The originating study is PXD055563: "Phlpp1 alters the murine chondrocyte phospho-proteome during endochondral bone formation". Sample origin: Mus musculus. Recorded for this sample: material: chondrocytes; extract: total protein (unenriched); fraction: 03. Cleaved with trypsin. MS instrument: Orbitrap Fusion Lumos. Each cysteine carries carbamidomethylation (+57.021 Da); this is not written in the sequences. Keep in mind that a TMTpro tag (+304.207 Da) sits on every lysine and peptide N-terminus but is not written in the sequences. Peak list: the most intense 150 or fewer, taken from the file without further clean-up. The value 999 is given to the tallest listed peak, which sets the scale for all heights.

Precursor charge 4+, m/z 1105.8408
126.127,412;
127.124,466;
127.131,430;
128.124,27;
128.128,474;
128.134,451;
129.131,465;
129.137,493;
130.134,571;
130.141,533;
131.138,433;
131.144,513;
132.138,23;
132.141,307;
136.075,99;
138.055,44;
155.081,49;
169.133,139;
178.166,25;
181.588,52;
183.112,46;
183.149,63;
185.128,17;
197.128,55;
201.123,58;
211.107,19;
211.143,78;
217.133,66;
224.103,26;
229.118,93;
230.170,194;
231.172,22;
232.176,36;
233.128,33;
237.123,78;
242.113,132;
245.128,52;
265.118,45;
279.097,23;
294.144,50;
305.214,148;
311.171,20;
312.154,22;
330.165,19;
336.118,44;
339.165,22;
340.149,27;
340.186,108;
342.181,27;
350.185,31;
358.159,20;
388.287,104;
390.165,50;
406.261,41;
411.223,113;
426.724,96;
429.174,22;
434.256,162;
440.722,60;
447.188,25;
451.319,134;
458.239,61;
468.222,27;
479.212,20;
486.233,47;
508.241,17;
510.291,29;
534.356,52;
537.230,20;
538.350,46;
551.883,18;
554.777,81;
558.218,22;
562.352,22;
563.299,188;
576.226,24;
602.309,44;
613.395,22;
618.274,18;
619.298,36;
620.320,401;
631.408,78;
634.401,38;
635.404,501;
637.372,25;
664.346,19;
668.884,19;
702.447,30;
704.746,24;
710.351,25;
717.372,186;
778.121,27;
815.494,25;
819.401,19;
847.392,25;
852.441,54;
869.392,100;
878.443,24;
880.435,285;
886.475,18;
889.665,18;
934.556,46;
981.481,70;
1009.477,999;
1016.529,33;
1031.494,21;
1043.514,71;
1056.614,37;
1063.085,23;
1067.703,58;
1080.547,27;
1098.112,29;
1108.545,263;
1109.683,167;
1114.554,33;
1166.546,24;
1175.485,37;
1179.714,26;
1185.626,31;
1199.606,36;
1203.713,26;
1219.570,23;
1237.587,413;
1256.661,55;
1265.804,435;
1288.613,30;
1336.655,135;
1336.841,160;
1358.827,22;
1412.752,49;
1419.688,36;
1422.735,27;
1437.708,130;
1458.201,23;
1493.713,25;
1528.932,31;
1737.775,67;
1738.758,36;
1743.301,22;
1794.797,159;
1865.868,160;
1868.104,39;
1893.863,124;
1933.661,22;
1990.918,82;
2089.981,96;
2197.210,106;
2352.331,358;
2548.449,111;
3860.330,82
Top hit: EEGPYEVEVTYDGVPVPGSPFPLEAVAPTKPSK with a sodium ion in place of a proton (+21.982 Da) (unlocalised) [fairly high, 90%]
From protein: Filamin-A (Flna, Q8BTM8) | Residues: 1037-1069 | Observed mass: 4419.334 Da
Ion assignments: reporter ion (126.127) | reporter ion (127.124) | reporter ion (127.131) | reporter ion (128.124) | reporter ion (128.128) | reporter ion (128.134) | reporter ion (129.131) | reporter ion (129.137) | reporter ion (130.134) | reporter ion (130.141) | reporter ion (131.138) | reporter ion (131.144) | reporter ion (132.138) | reporter ion (132.141) | imm. Y (136.075) | int(GP) (155.081) | int(VP-CO) (169.133) | int(VT-H2O) (183.112) | int(PL-CO) (183.149) | int(VP) (197.128) | int(VT) (201.123) | int(EV-H2O) (211.107) | int(PL) (211.143) | int(PF-CO) (217.133) | int(PGS-H2O) (224.103) | int(EV) (229.118) | int(TY-CO) (237.123) | int(PGS) (242.113) | int(PF) (245.128) | int(TY) (265.118) | tag ion (305.214) | int(EVT-H2O) (312.154) | int(EVT) (330.165) | int(PGSP) (339.165) | int(EVE-H2O) (340.149) | int(PLE) (340.186) | int(PFP) (342.181) | int(EVE) (358.159) | int(PYE) (390.165) | a1 (406.261) | int(PLEA) (411.223) | b1 (434.256) | int(EGPY) (447.188) | y1 (451.319) | int(PGSPF) (486.233) | int(PLEAV) (510.291) | y4++ (534.356) | y2 (538.350) | b2 (563.299) | b3-H2O (602.309) | int(PTK-H2O) (613.395) | int(PYEVE) (618.274) | b3 (620.320) | int(PTK) (631.408) | y3 (635.404) | int(APTK) (702.447) | b4 (717.372) | int(PTKPS) (815.494) | a5 (852.441) | b5 (880.435) | a6 (981.481) | b6 (1009.477) | y4 (1067.703) | a7 (1080.547) | b7 (1108.545) | b8-H2O (1219.570) | b8 (1237.587) | y6 (1265.804) | b9 (1336.655) | y7 (1336.841) | b10-H2O (1419.688) | b10 (1437.708) | b12 (1737.775) | b13 (1794.797) | a14 (1865.868) | b14 (1893.863) | b15 (1990.918) | b16 (2089.981)